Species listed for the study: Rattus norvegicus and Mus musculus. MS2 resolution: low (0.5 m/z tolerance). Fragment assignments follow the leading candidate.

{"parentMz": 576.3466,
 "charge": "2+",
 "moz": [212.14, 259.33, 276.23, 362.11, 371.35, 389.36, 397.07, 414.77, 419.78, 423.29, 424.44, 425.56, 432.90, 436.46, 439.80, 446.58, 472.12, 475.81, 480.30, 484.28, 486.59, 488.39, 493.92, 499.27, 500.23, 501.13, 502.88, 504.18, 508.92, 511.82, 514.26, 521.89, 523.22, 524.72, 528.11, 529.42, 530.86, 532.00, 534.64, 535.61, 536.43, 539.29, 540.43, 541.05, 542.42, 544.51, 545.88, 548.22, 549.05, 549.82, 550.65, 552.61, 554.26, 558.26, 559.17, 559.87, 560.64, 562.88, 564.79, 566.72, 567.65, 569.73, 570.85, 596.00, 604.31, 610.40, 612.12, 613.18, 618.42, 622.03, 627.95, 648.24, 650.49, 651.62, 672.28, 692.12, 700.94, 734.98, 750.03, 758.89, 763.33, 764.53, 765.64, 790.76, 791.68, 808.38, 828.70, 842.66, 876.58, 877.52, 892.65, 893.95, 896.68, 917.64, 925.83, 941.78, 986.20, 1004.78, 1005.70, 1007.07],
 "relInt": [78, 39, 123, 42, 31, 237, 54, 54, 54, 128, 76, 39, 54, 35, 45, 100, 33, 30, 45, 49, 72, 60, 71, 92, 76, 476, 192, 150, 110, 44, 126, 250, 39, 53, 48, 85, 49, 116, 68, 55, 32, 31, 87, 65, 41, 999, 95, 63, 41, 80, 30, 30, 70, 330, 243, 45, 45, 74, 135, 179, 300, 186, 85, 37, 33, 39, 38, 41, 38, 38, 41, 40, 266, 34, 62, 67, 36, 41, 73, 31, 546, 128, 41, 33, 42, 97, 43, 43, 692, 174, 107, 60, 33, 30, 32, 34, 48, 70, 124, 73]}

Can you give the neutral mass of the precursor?
M = (m/z − 1.00728) × 2 = 1150.679 Da.

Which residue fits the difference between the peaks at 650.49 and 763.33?
The gap comes to 112.84. The residue that fits is leucine or isoleucine (L/I), residue mass 113.08.

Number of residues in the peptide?
Residues: 9.

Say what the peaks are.
y(7) (876.58) | y(6) (763.33) | prec-18^2+ (567.65) | y(5) (650.49) | b(3) (389.36) | y(8)^2+ (502.88) | y(7) iso1 (877.52) | y(3) (423.29) | y(6) iso1 (764.53) | b(8) (1005.70) | b(2) (276.23) | b(7) (892.65) | y(8) (1004.78) | b(2)-17 (259.33) | y(5) iso1 (651.62) | b(3)-18 (371.35)

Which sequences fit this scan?
M(ox)KLLNLYIK
Estimated probability: 99%